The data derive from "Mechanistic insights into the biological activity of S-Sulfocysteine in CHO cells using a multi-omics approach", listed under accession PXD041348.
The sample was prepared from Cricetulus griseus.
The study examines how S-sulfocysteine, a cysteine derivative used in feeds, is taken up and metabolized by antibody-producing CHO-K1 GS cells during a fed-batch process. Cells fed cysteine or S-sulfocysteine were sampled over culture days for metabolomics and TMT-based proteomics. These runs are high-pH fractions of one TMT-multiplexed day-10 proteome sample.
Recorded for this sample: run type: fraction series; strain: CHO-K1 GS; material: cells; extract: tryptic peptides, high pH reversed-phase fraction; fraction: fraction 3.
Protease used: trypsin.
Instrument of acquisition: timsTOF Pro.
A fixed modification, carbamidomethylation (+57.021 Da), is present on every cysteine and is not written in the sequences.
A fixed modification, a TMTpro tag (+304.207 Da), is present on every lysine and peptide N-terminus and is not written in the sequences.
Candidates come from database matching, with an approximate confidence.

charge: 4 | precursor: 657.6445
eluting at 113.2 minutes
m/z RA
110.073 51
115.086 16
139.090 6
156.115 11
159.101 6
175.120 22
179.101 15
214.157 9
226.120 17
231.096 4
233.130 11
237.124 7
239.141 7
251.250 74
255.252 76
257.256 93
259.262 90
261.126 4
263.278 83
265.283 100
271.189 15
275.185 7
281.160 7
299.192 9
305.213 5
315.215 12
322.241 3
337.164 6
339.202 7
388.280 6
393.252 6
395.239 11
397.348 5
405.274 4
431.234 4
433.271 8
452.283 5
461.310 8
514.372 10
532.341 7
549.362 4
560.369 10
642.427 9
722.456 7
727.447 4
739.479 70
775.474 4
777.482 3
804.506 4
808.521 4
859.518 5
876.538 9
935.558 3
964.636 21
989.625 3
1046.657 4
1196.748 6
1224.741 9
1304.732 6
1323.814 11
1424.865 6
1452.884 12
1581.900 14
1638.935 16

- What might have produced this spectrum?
  QVKPYVEEGLHPQIIIR
Confidence: almost certain

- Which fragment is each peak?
  175.12 y1; 514.37 y4; 642.43 y5; 739.48 y6; 876.54 y7; 989.63 y8; 1046.66 y9; 1304.73 y11; 433.27 b1; 532.34 b2; 964.64 b3; 1224.74 b5; 1323.81 b6; 1452.88 b7; 1581.90 b8; 1638.94 b9; 722.46 y6-NH3; 859.52 y7-NH3; 405.27 a1; 1424.87 a7; 339.20 internal-PQI; 452.28 internal-PQII; 110.07 imm. H; 305.21 cleaved tag

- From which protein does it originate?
  T-complex protein 1 subunit eta (Cct7, A0A8C2LPX1), residues 107 to 123; the same sequence is also encoded elsewhere (other genes: 3).

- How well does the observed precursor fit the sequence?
  The m/z calculates to 657.6437, so the error is +1.3 ppm.

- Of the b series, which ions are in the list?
  b1, b2, b3, b5, b6, b7, b8 and b9.

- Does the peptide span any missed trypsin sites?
  Count: 0.